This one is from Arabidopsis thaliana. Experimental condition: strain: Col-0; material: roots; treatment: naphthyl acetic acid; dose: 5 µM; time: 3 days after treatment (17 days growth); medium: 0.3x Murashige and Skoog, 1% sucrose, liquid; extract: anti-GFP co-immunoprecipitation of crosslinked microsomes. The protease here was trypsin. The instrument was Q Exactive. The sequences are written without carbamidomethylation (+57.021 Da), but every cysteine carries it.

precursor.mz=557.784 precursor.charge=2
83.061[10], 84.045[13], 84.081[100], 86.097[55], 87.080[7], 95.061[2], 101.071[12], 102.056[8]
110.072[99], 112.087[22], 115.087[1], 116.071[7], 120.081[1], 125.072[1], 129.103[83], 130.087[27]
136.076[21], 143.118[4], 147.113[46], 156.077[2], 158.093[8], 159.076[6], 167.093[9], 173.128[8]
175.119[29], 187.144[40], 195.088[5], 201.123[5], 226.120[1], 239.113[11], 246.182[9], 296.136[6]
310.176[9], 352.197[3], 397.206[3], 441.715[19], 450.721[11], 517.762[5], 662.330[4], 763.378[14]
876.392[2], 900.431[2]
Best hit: TLHTGHASYK (near certain, 99%)
Theoretical neutral mass: 1113.5567 Da
Intensity explained: 79%
Ions assigned:
mz,ion
84.081,K-NH3 immonium
110.072,H immonium
129.103,y1-H2O
86.097,L/I immonium
147.113,y1
187.144,a2
130.087,y1-NH3
136.076,Y immonium
441.715,y8-H2O++
763.378,y7
450.721,y8++
239.113,HT internal
167.093,GH-CO internal
310.176,y2
296.136,HTG internal
159.076,TG internal
195.088,GH internal
662.330,y6
397.206,y3
352.197,b3
900.431,y8